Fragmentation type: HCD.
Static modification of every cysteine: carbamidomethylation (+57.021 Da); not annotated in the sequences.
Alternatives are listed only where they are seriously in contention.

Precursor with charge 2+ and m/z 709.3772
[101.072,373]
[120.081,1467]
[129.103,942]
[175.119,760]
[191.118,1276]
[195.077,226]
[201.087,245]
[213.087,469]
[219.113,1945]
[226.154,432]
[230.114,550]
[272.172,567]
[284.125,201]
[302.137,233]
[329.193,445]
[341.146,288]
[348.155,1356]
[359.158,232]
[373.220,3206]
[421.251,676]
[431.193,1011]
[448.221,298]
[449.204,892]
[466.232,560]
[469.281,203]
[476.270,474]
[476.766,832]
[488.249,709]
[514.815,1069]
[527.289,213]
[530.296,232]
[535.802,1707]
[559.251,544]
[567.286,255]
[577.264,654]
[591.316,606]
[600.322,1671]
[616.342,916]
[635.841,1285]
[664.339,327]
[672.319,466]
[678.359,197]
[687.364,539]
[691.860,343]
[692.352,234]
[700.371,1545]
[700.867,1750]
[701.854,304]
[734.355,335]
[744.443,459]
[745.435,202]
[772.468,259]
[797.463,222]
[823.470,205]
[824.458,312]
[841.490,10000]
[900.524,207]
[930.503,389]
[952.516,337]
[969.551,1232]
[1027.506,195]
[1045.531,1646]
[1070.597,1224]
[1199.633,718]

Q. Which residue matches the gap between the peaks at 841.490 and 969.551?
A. The match is glutamine (Q): gap 128.061, residue mass 128.059.

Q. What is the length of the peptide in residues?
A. Peptide length = 12 residues.

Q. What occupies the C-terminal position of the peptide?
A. R (arginine).

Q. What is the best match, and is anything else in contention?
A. FAETQPKKDTPR (0.99)

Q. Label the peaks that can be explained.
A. 841.490 (y7), 373.220 (y3), 219.113 (b2), 700.867 (precursor-NH3 2+), 535.802 (y9 2+), 600.322 (y10 2+), 1045.531 (b9), 700.371 (precursor-H2O 2+), 120.081 (Imm-F), 348.155 (b3), 635.841 (y11 2+), 191.118 (a2), 969.551 (y8), 1070.597 (y9), 431.193 (b4-H2O), 616.342 (y5), 449.204 (b4), 476.766 (y8-NH3 2+), 175.119 (y1), 1199.633 (y10), 488.249 (y4), 421.251 (y7 2+), 577.264 (b5), 591.316 (y10-H2O 2+), 272.172 (y2), 230.114 (int. TQ), 559.251 (b5-H2O), 476.270 (y8-H2O 2+), 744.443 (y6), 226.154 (int. PK), 930.503 (b8), 101.072 (Imm-Q), 952.516 (y8-NH3), 824.458 (y7-NH3), 341.146 (int. ETQ-H2O), 201.087 (int. AE), 302.137 (int. AET), 359.158 (int. ETQ), 527.289 (y9-NH3 2+), 469.281 (int. PKKD), 284.125 (int. AET-H2O)

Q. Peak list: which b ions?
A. b2, b3, b4, b5, b8 and b9.

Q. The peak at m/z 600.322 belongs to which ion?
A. The peak at m/z 600.322 is y10 2+: the last 10 residues (ETQPKKDTPR), charge 2+.

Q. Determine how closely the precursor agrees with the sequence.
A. Theory gives m/z 709.3753; the error is then +2.6 ppm.